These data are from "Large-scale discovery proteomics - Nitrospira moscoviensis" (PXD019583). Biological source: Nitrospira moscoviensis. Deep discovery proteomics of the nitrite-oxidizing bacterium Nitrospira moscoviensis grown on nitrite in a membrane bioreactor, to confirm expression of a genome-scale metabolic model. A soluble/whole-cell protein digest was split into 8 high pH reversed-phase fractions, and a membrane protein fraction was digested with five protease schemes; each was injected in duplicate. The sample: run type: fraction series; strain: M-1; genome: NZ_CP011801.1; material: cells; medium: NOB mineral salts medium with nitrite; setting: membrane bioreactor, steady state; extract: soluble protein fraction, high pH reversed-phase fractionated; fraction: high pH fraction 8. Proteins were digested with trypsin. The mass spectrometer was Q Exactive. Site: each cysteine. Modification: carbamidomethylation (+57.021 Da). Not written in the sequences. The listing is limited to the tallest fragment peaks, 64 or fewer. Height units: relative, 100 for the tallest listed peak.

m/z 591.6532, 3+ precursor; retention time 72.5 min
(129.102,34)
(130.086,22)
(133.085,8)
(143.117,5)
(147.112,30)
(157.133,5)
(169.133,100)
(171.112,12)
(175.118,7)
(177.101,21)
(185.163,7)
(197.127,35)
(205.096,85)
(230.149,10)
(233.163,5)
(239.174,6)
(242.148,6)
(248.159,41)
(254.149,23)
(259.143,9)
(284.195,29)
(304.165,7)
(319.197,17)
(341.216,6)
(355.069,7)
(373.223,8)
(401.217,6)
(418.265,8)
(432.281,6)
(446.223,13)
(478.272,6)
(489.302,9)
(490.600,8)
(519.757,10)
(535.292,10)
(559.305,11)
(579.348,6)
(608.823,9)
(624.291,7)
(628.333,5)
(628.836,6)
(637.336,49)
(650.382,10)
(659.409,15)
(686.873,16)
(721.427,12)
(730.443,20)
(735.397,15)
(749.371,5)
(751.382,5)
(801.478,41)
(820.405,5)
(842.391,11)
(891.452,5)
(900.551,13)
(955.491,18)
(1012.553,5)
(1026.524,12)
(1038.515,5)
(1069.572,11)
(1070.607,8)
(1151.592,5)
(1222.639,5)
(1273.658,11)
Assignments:
y1: 147.112
y2: 248.159
y3: 319.197
y4: 432.281
y5: 579.348
y6: 650.382
y7: 721.427
y9^2+: 478.272
y10: 1012.553
y11: 1069.572
y11^2+: 535.292
y12^2+: 608.823
y13: 1273.658
y13^2+: 637.336
y14^2+: 686.873
y15^2+: 735.397
y15^3+: 490.600
b2: 205.096
b3: 304.165
b4: 401.217
y1-H2O: 129.102
y1-NH3: 130.086
y2-H2O: 230.149
y13-H2O^2+: 628.333
a2: 177.101
a4: 373.223
internal VP-CO: 169.133
internal VP: 197.127
internal GVP: 254.149
y13-H2O^2+ iso1: 628.836
First choice: FGVPVGFGGPHAAFLATK - 99%
Molecular formula: C86H125N21O20
Calculated monoisotopic mass: 1771.9410 Da
Intensity explained: 65%
Protein: Glycine dehydrogenase (decarboxylating) (gcvP, A0A0K2G6R6)
Precursor neutral mass: 1771.938 Da
Order not fixed by the main ion series: F1-G2, P10-H11